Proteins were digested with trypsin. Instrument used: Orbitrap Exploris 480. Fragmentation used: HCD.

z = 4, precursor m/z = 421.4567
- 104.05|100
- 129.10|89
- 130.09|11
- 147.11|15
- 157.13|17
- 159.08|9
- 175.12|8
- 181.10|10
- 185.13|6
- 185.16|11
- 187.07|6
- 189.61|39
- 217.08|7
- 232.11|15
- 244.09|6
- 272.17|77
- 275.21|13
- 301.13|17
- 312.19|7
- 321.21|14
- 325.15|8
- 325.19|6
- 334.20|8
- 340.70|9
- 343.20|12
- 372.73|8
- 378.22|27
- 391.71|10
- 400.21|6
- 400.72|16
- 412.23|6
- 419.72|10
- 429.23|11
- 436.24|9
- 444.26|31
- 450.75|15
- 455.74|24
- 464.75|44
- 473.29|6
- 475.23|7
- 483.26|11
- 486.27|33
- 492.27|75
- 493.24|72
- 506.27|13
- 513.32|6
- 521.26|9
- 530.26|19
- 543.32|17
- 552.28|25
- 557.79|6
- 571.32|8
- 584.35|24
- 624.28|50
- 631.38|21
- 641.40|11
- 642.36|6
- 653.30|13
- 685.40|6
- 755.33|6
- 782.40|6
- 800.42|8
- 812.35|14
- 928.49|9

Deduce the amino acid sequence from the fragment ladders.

Precursor (4+) at m/z 421.4567: neutral mass 1681.798 Da.

Reading from the C-terminal end, the y series starts at water plus a proton (19.018):
y1 147.11: +128.09 = K
y2 275.21: +128.10 = K
y3 378.22: +103.01 = C
y4 493.24: +115.02 = D
y5 624.28: +131.04 = M
y6 755.33: +131.05 = M
y7 812.35: +57.02 = G
Difference between MH+ and the last y ion: 870.45 = a gap that this step does not resolve

b ladder, read from the N-terminal end, beginning with a proton (1.007):
b2 185.13: +184.12 = possibly A + L/I (order not shown)
b ion 584.35: +399.22 = a gap that this step does not resolve
b ion 685.40: +101.05 = T
b ion 800.42: +115.02 = D
b ion 928.49: +128.07 = possibly Q, or A + G (order not shown)

Between the cleavages of b 800.42 and y 812.35, by the precursor mass: 71.04 = A

So far the sequence reads <184.12><399.22>TDAGMMDCKK, with masses in place of the unread parts.

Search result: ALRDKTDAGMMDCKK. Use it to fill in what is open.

The gap of 184.12 is AL, calculated 184.121.
The gap of 399.22 is RDK, calculated 399.223.
The peptide's calculated mass is 1681.795 Da.

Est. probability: 99%
Fragment ions: 104.05 M immonium, 129.10 y1-H2O, 130.09 y1-NH3, 147.11 y1, 157.13 a2, 159.08 internal-DA-CO, 181.10 y3-NH3++, 185.13 b2, 187.07 internal-DA, 189.61 y3++, 217.08 internal-TD, 232.11 internal-CK, 244.09 internal-DAG, 275.21 y2, 334.20 b6-H2O++, 343.20 b6++, 378.22 y3, 391.71 b7-H2O++, 400.72 b7++, 436.24 b8++, 455.74 b9-H2O++, 464.75 b9++, 475.23 y4-H2O, 493.24 y4, 513.32 internal-LRDK, 521.26 b10-H2O++, 530.26 b10++, 584.35 b5, 624.28 y5, 653.30 b12++, 685.40 b6, 755.33 y6, 800.42 b7, 812.35 y7, 928.49 b9